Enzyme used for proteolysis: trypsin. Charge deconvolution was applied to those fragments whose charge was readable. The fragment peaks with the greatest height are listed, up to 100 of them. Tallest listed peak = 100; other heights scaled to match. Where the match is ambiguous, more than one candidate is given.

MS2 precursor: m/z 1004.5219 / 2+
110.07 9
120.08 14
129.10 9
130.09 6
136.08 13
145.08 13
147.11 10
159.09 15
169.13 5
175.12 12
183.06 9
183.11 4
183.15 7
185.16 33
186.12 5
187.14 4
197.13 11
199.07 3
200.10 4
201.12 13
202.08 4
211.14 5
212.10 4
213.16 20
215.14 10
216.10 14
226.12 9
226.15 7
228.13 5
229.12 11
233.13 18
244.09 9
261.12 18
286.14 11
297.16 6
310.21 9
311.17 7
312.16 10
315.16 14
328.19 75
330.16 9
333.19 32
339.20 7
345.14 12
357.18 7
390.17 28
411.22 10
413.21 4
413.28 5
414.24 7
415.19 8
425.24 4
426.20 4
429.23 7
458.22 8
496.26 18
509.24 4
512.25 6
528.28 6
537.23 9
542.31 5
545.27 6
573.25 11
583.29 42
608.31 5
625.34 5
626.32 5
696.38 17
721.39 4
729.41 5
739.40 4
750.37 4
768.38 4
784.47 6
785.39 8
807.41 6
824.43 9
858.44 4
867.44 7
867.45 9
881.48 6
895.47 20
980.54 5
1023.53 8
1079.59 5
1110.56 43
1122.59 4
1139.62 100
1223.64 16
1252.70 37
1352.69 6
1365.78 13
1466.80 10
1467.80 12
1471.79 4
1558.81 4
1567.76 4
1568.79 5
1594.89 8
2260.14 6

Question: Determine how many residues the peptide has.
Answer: Length: 17 residues.

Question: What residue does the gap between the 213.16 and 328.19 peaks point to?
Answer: Here the gap is 115.03, a match for aspartate (D) with its residue mass of 115.03.

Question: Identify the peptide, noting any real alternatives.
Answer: IVDLTNEISQAQISYWK (99%)

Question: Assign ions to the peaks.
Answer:
147.11,y1
333.19,y2
496.26,y3
583.29,y4
696.38,y5
824.43,y6
895.47,y7
1023.53,y8
1110.56,y9
1223.64,y10
1352.69,y11
1567.76,y13
213.16,b2
328.19,b3
542.31,b5
129.10,y1-H2O
130.09,y1-NH3
807.41,y6-NH3
768.38,b7-NH3
185.16,a2
312.16,internal DLT-H2O
330.16,internal DLT
345.14,internal TNE
357.18,internal NEI
415.19,internal SQAQ
458.22,internal LTNE
136.08,imm(Y)
159.09,imm(W)

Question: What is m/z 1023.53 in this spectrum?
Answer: Peak m/z 1023.53 -> y8: the last 8 residues (QAQISYWK), charge 1+.

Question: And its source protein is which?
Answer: Alanine--tRNA ligase (SFRICE_040115, A0A2H1WK48, Spodoptera frugiperda), residues 855 to 871 (not unique: other genes encoding it, 1).

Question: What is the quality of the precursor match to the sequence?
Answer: Theoretical m/z 1004.5229; mass error -1.0 ppm.

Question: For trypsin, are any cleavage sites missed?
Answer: Missed sites: 0.